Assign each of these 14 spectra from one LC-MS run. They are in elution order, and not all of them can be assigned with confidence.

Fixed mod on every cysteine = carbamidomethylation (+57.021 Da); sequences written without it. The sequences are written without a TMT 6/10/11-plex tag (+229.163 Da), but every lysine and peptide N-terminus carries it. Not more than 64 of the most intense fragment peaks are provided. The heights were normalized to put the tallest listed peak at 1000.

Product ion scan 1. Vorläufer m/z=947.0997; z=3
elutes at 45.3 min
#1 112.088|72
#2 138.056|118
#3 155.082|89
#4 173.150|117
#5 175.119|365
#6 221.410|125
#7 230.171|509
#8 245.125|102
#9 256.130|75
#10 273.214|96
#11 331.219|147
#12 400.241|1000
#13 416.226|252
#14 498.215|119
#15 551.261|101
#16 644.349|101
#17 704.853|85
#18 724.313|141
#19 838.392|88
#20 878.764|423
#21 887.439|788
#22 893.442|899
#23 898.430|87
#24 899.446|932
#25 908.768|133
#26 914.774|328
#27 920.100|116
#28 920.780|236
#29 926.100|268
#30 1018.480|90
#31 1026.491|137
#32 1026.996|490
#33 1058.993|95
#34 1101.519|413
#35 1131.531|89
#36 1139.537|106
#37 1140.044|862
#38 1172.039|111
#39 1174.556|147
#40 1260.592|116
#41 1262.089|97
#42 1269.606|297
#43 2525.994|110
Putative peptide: unknown

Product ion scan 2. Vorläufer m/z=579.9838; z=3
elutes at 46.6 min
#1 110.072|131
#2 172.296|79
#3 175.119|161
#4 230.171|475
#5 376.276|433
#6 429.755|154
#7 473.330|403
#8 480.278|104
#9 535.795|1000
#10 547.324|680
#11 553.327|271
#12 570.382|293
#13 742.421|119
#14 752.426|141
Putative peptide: AVNSTRET[Phospho]PPK - 80%
Annotated peaks: b(8)-H3PO4++ 535.795; precursor-H3PO4+++ 547.324; whole tag 230.171; y(1) 376.276; y(2) 473.330; y(3) 570.382; b(6)++ 429.755

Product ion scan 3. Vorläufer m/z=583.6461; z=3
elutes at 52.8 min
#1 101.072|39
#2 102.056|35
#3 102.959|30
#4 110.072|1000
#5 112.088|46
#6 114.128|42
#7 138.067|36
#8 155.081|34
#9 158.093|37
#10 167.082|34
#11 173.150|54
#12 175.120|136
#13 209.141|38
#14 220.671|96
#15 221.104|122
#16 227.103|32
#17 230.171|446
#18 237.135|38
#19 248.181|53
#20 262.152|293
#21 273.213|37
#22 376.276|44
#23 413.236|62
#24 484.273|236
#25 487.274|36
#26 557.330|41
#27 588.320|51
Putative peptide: unassigned

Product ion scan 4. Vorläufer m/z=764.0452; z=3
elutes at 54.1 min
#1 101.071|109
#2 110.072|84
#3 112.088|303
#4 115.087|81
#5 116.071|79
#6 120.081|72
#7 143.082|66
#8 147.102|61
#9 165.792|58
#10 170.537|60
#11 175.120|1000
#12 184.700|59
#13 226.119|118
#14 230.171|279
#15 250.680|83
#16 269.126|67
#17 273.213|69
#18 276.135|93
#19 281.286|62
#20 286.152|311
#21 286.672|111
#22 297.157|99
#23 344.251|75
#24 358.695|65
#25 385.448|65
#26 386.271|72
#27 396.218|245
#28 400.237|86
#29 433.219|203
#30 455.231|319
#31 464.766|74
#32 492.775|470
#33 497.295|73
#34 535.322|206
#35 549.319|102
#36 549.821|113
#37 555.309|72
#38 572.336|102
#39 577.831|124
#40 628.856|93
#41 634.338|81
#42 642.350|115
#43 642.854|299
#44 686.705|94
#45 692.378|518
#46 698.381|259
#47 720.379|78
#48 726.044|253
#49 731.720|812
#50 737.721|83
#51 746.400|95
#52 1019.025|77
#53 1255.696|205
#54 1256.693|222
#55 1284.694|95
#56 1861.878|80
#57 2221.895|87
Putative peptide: not identified

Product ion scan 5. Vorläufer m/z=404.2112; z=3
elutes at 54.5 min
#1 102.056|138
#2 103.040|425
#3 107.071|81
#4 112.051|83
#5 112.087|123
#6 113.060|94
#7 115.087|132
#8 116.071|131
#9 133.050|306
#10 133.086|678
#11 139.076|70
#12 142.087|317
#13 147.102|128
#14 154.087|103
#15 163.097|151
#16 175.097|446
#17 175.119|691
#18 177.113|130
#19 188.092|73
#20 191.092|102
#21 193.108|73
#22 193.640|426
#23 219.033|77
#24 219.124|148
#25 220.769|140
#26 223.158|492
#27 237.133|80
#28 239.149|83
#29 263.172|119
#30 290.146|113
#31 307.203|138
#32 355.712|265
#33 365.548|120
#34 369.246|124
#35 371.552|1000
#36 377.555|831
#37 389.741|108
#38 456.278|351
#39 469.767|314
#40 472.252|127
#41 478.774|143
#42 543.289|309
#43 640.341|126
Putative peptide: no confident match

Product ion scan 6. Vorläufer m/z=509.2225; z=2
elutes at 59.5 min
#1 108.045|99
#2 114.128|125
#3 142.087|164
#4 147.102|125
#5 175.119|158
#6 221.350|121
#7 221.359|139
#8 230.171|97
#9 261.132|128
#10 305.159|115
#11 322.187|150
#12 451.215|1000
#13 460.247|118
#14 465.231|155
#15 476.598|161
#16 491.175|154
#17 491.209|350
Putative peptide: no reliable match

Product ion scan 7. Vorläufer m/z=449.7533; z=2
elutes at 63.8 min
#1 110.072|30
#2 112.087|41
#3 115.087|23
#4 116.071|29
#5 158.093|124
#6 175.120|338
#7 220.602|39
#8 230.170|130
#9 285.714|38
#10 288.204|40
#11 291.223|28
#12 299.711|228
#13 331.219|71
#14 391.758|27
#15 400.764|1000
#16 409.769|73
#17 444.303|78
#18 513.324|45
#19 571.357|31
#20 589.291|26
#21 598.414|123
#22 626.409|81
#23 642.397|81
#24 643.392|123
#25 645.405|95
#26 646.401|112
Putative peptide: none found

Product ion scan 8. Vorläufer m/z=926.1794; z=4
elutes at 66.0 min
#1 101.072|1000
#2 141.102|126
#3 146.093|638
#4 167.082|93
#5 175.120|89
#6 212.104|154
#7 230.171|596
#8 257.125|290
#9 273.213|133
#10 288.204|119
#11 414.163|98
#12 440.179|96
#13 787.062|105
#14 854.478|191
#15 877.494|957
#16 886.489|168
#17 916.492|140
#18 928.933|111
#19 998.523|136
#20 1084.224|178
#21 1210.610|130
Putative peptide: no peptide assigned

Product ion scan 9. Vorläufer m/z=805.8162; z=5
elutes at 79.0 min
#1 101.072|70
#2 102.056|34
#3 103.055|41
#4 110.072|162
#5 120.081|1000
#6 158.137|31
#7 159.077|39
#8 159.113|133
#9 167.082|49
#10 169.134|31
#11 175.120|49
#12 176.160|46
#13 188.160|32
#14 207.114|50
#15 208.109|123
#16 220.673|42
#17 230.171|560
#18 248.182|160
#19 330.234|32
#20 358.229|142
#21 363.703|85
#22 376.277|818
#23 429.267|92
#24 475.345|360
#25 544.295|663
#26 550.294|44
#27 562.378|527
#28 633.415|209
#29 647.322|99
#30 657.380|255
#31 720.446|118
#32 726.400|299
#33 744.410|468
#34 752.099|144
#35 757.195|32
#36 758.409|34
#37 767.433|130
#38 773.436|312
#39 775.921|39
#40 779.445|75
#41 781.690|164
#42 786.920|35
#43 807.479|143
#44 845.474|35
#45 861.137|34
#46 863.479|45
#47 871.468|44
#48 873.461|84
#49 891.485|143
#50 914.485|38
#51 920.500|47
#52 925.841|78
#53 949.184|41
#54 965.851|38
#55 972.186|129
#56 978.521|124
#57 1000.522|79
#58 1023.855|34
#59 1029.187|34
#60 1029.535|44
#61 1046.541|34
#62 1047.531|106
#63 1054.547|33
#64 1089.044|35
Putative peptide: not identified

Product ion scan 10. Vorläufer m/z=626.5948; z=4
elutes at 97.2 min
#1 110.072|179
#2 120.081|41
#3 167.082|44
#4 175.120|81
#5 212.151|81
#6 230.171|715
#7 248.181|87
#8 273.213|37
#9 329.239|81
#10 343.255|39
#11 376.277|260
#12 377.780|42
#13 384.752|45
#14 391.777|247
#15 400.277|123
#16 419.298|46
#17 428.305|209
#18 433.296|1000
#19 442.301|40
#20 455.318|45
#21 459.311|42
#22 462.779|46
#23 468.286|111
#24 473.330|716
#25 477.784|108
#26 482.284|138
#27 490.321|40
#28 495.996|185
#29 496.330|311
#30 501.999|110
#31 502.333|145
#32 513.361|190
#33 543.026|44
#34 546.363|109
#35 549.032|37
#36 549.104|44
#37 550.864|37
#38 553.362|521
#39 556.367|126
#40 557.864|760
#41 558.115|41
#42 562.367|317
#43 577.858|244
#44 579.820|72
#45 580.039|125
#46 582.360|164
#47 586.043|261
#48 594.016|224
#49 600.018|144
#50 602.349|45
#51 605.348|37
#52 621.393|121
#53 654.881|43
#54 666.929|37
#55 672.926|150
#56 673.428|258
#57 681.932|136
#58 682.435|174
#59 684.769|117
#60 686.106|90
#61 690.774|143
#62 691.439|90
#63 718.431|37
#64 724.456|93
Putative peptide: none found

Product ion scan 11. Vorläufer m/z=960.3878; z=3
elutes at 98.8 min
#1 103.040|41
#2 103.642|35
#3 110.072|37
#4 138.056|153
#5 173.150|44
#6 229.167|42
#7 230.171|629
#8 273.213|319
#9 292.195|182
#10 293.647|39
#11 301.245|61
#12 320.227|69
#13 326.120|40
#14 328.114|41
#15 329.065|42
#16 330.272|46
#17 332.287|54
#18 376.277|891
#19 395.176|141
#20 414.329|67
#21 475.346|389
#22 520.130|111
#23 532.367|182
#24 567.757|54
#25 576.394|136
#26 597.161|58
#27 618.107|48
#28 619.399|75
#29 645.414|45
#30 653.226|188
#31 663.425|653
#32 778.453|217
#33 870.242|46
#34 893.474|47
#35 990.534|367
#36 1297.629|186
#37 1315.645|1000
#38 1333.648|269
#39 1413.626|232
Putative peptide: no reliable match

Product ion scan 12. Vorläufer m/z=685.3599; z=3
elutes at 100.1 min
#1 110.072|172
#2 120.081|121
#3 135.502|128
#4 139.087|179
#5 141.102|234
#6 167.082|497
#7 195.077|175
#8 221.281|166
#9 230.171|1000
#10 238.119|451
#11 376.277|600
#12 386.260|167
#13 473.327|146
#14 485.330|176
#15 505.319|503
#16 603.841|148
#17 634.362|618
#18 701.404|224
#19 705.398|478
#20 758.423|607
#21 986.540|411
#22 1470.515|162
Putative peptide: no reliable match

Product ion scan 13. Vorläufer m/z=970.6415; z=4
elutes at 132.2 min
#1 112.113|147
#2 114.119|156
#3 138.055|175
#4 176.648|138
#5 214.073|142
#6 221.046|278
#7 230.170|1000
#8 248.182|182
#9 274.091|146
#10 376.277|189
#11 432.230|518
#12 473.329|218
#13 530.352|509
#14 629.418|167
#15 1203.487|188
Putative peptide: no peptide assigned

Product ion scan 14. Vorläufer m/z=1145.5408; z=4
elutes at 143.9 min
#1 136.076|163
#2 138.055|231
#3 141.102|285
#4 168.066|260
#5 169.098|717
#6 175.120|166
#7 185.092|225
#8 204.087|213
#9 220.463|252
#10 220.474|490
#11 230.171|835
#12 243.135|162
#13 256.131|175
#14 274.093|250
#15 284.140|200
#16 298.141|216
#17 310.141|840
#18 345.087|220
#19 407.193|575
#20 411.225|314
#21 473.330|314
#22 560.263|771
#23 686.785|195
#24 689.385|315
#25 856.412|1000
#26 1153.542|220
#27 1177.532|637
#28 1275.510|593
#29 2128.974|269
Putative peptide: no peptide assigned

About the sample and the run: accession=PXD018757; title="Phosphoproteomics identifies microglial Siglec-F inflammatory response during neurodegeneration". Sample organism: Mus musculus. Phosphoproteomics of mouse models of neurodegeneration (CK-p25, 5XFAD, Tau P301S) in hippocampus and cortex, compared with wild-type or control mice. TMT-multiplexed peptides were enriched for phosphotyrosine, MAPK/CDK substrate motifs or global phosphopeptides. Urea lysis, trypsin digestion, TMT 6/10-plex labelling, pTyr IP plus IMAC, pSer/pThr motif IP, high-pH fractionation, Fe-NTA; nanoLC-MS/MS on Q Exactive Plus/HF-X Orbitrap, HCD. Proteolysis: trypsin. Dissociation method: HCD.